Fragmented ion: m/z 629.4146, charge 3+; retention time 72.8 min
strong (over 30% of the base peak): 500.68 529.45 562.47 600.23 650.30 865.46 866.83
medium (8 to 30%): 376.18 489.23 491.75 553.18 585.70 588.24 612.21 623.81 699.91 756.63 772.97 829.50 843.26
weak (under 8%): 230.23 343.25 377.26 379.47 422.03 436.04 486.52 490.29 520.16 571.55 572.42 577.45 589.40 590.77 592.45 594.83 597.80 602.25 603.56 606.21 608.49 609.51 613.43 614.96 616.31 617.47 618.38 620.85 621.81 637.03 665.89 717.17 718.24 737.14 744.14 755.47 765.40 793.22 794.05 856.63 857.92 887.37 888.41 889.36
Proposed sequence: (tmt)-IGK(tmt)IEGLEVLK(tmt)
Confidence in the match: confident
Chemical formula: C79[13C]12H159N16[15N]3O22
Monoisotopic mass: 1885.2221 Da
Mass error: -0.1 ppm
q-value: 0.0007
Protein match: Protein phosphatase 1 regulatory subunit 7 (Ppp1r7, Q3UM45)
Protein positions: 89-99
Species: Mus musculus
Order not shown by the fragments: G2-E5, G6-L7
Assignments: 343.25 [b1]; 376.18 [y1]; 377.26 [y1 13C]; 489.23 [y2]; 490.29 [y2 13C]; 491.75 [b5-17(2+) or b5-18(2+)]; 500.68 [b5(2+)]; 585.70 [b7(2+)]; 588.24 [y3]; 650.30 [b8(2+)]; 699.91 [b9(2+)]; 772.97 [y10(2+)]; 887.37 [y6]

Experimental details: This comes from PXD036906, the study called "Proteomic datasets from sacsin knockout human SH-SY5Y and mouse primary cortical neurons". Organism of origin: Mus musculus. The protein sample was treated with trypsin for digestion. Precursor fragmentation: CID. MS2 resolution: low (0.5 m/z tolerance).